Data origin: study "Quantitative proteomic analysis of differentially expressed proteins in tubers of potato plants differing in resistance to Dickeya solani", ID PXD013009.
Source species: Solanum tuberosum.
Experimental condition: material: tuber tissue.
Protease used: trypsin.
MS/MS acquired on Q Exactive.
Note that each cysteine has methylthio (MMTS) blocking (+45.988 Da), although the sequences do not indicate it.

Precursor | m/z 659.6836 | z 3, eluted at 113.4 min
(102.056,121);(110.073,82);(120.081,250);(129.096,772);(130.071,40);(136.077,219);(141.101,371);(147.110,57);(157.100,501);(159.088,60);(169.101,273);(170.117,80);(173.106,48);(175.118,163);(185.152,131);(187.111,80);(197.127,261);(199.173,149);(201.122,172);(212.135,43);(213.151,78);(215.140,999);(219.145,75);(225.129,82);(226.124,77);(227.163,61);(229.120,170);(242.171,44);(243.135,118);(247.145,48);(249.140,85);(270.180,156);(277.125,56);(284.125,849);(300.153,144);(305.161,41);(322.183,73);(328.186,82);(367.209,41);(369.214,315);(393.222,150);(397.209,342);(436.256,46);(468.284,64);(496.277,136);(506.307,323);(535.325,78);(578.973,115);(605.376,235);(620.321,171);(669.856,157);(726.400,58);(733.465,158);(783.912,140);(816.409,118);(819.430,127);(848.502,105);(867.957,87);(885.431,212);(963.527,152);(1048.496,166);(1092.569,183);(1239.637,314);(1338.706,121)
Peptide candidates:
1. EIPADIVFEDDKVLAFR, 0.99
Modified residues: none; Elemental formula: C91H141N21O28; Monoisotopic mass: 1976.0255 Da; Share of listed intensity explained: 53%; Neutral mass: 1976.029 Da; Stretches of unproven order: E1-I2
Fragment annotation: y1 at 175.118, y2 at 322.183, y3 at 393.222, y4 at 506.307, y5 at 605.376, y6 at 733.465, y7 at 848.502, y8 at 963.527, y9 at 1092.569, y10 at 1239.637, y10(2+) at 620.321, y11 at 1338.706, y11(2+) at 669.856, y12(2+) at 726.400, y13(2+) at 783.912, y14(2+) at 819.430, y15(2+) at 867.957, y15(3+) at 578.973, b2 at 243.135, y2-17 at 305.161, a1 at 102.056, a2 at 215.140, int. PAD at 284.125, int. ADI at 300.153, int. DIV at 328.186, int. IPAD at 397.209, int. PADIV at 496.277, imm F at 120.081